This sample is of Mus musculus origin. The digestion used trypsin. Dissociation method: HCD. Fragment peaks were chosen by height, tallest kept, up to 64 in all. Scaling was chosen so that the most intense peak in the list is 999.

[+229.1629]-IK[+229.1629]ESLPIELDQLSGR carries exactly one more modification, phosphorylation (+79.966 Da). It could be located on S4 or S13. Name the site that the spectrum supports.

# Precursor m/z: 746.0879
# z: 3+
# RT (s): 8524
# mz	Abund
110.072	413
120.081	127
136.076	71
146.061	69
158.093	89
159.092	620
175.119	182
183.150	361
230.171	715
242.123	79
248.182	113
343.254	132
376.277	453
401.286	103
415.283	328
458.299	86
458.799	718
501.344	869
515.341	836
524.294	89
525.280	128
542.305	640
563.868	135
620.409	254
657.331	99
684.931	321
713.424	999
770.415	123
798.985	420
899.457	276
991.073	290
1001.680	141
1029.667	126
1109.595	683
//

Modified at S13: [+229.1629]-IK[+229.1629]ESLPIELDQLS[+79.9663]GR. ion(s): b4^2+ at 458.799, b5^2+ at 515.341 and b10^2+ at 798.985 | fits: S13 | does not fit: S4.

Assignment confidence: firm
Marked peaks: y1 175.119; b1 343.254; b3^2+ 415.283; b4^2+ 458.799; b5 1029.667; b5^2+ 515.341; b6^2+ 563.868; b7^2+ 620.409; b8^2+ 684.931; b10^2+ 798.985; y1-NH3 158.093; y5-H3PO4 542.305; y6-H3PO4 657.331; y7-H3PO4 770.415; y8-H3PO4 899.457; y10-H3PO4 1109.595; a5 1001.680; precursor-H3PO4^3+ 713.424; cleaved tag 230.171